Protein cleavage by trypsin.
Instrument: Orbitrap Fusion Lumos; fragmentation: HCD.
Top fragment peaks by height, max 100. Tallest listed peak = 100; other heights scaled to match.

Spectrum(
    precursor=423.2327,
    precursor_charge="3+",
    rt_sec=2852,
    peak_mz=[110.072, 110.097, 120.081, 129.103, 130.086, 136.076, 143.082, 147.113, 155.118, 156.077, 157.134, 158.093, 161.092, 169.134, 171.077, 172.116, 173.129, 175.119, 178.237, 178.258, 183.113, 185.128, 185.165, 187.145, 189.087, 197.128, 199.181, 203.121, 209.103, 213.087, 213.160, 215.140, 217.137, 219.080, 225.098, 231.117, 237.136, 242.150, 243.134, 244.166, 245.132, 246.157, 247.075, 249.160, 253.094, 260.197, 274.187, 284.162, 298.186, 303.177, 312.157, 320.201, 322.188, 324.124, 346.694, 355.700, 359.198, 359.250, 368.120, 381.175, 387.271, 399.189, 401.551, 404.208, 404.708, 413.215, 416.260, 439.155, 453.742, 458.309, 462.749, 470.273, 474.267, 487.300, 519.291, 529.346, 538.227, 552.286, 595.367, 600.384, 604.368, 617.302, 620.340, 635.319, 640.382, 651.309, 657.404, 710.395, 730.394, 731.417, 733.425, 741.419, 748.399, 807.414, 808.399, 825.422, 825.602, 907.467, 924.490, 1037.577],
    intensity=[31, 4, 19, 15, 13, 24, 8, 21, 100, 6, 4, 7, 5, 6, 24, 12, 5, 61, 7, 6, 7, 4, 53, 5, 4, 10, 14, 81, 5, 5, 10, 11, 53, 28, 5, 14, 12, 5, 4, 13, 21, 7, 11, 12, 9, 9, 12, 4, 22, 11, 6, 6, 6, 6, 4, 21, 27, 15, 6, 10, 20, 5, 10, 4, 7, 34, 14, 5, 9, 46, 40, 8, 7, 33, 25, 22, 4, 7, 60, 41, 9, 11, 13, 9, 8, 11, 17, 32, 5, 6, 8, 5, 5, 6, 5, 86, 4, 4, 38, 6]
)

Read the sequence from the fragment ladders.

The precursor is at m/z 423.2327, its charge is 3+, and its neutral mass is 1266.676 Da.

From a start of water plus a proton (19.018), the y ions read from the C-terminal end:
y1 175.119: +156.101 = R
y2 274.187: +99.068 = V
y3 387.271: +113.084 = L/I
y4 458.309: +71.038 = A
y5 595.367: +137.058 = H
y6 710.395: +115.028 = D
y7 825.422: +115.027 = D
y8 924.490: +99.068 = V
y9 1037.577: +113.087 = L/I
The last y ion falls 230.11 short of MH+, which corresponds to a gap (could be E + T, or M + V, in either order)

That gives (230.11 Da)LVDDHALVR; these steps do not settle the rest. Leu and Ile weigh the same, so both are written L.

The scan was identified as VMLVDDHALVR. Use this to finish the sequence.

230.11: VM, 230.109 by calculation
Total: 1266.675 Da calculated, 1266.676 Da from the precursor.

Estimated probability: 0.99
Explained peaks: 175.119 (y1), 274.187 (y2), 387.271 (y3), 458.309 (y4), 595.367 (y5), 298.186 (y5(2+)), 710.395 (y6), 355.700 (y6(2+)), 825.422 (y7), 413.215 (y7(2+)), 924.490 (y8), 462.749 (y8(2+)), 1037.577 (y9), 519.291 (y9(2+)), 231.117 (b2), 158.093 (y1-NH3), 346.694 (y6-H2O(2+)), 807.414 (y7-H2O), 808.399 (y7-NH3), 404.208 (y7-H2O(2+)), 907.467 (y8-NH3), 453.742 (y8-H2O(2+)), 203.121 (a2), 157.134 (internal AL-CO), 185.128 (internal AL), 185.165 (internal LV-CO), 209.103 (internal HA), 213.160 (internal LV), 217.137 (internal ML-CO), 225.098 (internal DH-CO), 245.132 (internal ML), 253.094 (internal DH), 322.188 (internal HAL), 368.120 (internal DDH), 439.155 (internal DDHA), 110.072 (imm H)